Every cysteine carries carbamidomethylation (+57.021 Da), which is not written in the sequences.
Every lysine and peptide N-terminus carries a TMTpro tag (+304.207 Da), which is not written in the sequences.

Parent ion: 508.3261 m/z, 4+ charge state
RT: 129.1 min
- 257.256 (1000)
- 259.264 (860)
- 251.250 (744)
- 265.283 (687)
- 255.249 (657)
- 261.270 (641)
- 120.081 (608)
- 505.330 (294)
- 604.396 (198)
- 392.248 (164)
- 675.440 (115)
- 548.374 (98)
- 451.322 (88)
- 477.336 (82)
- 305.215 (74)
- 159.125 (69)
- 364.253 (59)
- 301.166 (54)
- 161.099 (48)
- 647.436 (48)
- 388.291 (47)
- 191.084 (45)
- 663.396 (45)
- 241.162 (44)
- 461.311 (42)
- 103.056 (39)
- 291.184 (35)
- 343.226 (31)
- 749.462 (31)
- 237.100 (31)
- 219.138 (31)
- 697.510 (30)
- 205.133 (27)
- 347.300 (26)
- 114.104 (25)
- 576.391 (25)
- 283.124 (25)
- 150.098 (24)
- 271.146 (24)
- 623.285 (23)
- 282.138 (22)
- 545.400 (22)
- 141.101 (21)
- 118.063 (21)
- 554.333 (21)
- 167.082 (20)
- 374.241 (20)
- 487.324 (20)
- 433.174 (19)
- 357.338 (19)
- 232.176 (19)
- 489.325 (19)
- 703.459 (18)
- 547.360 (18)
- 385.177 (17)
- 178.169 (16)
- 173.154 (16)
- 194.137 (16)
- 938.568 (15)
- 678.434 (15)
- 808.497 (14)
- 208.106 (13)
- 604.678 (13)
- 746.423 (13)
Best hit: SLVAFLKDPK
Certainty: high, 99%
Mods: only the fixed ones
Mass error: -0.2 ppm
Cleavages seen: 7 of 9
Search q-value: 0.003
Observed mass: 2029.275 Da
Residues the ladder does not order: F5-K7
What each peak is:
y1: 451.322
y2: 548.374
y3: 663.396
y6++: 678.434
b1: 392.248
b2: 505.330
b3: 604.396
b4: 675.440
b2-H2O: 487.324
a1: 364.253
a2: 477.336
int FLKD: 808.497
immonium F: 120.081
cleaved tag: 305.215

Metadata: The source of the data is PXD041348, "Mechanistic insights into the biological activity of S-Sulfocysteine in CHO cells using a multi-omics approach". Taxon: Cricetulus griseus. The sample: run type: fraction series; strain: CHO-K1 GS; material: cells; extract: tryptic peptides, high pH reversed-phase fraction; fraction: fraction 4. Cleaved with trypsin. Source instrument: timsTOF Pro.